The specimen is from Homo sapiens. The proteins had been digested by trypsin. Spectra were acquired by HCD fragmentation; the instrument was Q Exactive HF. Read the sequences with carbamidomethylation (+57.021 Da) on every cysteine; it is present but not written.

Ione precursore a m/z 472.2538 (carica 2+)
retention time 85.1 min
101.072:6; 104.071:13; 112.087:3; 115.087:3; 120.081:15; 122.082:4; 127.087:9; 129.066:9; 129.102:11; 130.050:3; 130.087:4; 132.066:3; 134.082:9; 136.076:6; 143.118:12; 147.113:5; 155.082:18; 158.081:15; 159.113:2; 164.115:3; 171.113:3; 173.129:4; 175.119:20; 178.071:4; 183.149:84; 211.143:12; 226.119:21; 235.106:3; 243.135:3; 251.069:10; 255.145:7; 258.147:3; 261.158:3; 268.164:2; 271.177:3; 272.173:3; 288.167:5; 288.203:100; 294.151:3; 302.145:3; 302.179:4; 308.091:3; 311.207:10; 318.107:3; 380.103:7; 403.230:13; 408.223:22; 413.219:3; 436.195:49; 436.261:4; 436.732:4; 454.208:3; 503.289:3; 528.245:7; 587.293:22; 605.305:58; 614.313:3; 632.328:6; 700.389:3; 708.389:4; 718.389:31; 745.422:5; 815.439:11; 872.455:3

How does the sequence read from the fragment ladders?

In neutral form, the 2+ precursor at m/z 472.2538 has a mass of 942.493 Da.

y ladder, starting at 19.018 for water plus a proton, read from the C-terminus:
y1 175.119: +156.101 = R
y2 288.203: +113.084 = L/I
y3 403.230: +115.027 = D
y 605.305: +202.075 = a gap that fits A + M, or D + S (order open)
y 718.389: +113.084 = L/I
y 815.439: +97.050 = P
y 872.455: +57.016 = G
Gap from the last y ion to MH+: 71.05 = A

With a proton (1.007) as the starting point, the b ladder from the N-terminus reads:
b 129.066: +128.059 = a gap that fits Q, or A + G (order open)
b 226.119: +97.053 = P

From these steps alone: AGPL<202.075>DLR. I and L are not distinguished.

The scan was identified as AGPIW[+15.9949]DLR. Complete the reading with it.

W[+15.9949] weighs 202.074, for the gap of 202.075.
Its calculated mass is 942.492 Da, and the precursor gives 942.493.

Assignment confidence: highly likely, 90%
Fragment matches:
ion	m/z
y1	175.119
y2	288.203
y3	403.230
y4	605.305
y5	718.389
y6	815.439
y6²⁺	408.223
y7	872.455
y7²⁺	436.732
b2	129.066
b3	226.119
y2-NH3	271.177
y4-H2O	587.293
y4-H2O²⁺	294.151
a2	101.072
int GP-CO	127.087
int GP	155.082
int PI-CO	183.149
int PI	211.143
int GPI	268.164
int W[+15.9949]D	318.107
int PIW[+15.9949]	413.219
int PIW[+15.9949]D	528.245
immonium R-NH3	112.087